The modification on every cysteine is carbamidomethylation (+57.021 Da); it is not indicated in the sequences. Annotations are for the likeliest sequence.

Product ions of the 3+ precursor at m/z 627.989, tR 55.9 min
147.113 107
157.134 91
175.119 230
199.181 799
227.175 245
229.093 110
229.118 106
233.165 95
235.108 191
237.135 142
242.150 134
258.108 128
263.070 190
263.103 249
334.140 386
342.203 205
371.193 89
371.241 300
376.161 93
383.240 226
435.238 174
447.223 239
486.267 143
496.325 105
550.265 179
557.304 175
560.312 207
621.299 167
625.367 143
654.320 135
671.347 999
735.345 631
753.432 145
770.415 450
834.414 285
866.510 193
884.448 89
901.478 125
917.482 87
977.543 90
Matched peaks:
671.347,y(6)-64
199.181,a(2)
735.345,y(6)
770.415,b(7)-17
334.140,internal-DFA
371.241,y(3)-64
834.414,y(7)
263.103,internal-DF
227.175,b(2)
447.223,internal-IDFA
175.119,y(1)
560.312,b(5)
342.203,b(3)
235.108,internal-DF-28
550.265,y(4)
557.304,y(5)-64
435.238,y(3)
621.299,y(5)
486.267,y(4)-64
901.478,b(8)
229.093,internal-NN
229.118,internal-ID
376.161,internal-NNF
884.448,b(8)-17
917.482,y(8)-64
Suggested sequence: LIDFALNNFVNADLM[+15.9949]R
How sure: confident, 99%
Next best: nothing close
Mods: oxidation on M15 | Calculated mass: 1880.9455 Da | Share of listed intensity explained: 77% | Backbone bonds with an ion: 10 of 15 | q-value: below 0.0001

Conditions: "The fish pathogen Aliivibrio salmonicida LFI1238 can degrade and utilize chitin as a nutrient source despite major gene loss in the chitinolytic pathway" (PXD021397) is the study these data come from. This sample is of Aliivibrio salmonicida LFI1238 origin. Conditions of this sample: strain: LFI1238; medium: minimal medium with 1% beta-chitin as sole carbon source; time: mid-exponential phase. The sample was digested using trypsin. The spectra come from Q Exactive, and fragmentation was by HCD.